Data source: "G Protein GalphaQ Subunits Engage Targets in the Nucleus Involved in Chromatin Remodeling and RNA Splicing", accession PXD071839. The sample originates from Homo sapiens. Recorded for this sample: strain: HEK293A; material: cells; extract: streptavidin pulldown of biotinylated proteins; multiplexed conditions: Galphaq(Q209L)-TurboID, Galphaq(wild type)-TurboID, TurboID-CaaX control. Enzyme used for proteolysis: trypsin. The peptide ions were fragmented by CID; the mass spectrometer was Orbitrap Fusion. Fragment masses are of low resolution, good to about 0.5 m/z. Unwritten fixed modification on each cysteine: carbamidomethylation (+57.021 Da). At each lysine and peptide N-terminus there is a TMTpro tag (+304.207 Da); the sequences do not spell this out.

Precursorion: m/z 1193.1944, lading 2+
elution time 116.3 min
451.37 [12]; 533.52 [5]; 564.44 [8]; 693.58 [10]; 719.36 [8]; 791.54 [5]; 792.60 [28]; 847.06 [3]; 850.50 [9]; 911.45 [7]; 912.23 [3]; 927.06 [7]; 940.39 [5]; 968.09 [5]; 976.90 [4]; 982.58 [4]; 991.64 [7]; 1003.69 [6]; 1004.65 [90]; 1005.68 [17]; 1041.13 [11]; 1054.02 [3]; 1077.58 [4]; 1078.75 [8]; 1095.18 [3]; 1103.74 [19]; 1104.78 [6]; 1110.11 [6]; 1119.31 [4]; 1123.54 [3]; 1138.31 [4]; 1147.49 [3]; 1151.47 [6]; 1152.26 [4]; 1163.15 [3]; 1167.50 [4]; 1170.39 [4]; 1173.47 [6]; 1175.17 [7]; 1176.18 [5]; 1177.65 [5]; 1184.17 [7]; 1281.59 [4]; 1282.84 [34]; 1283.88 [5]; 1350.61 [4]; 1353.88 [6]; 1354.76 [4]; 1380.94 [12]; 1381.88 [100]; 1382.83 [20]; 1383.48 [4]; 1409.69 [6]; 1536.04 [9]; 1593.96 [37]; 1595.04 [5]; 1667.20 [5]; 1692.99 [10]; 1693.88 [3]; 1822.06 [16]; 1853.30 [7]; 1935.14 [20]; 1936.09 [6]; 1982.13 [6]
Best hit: VEGEMKVPDVEIK, probability 0.99
Calculated mass: 2384.3807 Da
Precursor error: -2.7 ppm
Share of listed intensity explained: 76%
Bonds covered: 10 of 12
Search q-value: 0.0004
Protein: Neuroblast differentiation-associated protein AHNAK (AHNAK, Q09666)
Location: 1220-1232
Taxon: Homo sapiens
Order not fixed by the main ion series: G3-E4, P8-D9
Interpreted peaks:
| m/z | ion |
|---|---|
| 451.37 | y(1) |
| 533.52 | b(2) |
| 564.44 | y(2) |
| 693.58 | y(3) |
| 719.36 | b(4) |
| 792.60 | y(4) |
| 847.06 | b(10)++ |
| 850.50 | b(5) |
| 927.06 | y(11)++ |
| 982.58 | y(12)-H2O++ |
| 991.64 | y(12)++ |
| 1004.65 | y(6) |
| 1005.68 | y(6) isotope |
| 1103.74 | y(7) |
| 1104.78 | y(7) isotope |
| 1184.17 | prec-H2O++ |
| 1282.84 | b(6) |
| 1283.88 | b(6) isotope |
| 1353.88 | a(7) |
| 1381.88 | b(7) |
| 1382.83 | b(7) isotope |
| 1536.04 | y(8) |
| 1593.96 | b(9) |
| 1595.04 | b(9) isotope |
| 1667.20 | y(9) |
| 1692.99 | b(10) |
| 1693.88 | b(10) isotope |
| 1822.06 | b(11) |
| 1935.14 | b(12) |
| 1936.09 | b(12) isotope |
| 1982.13 | y(12) |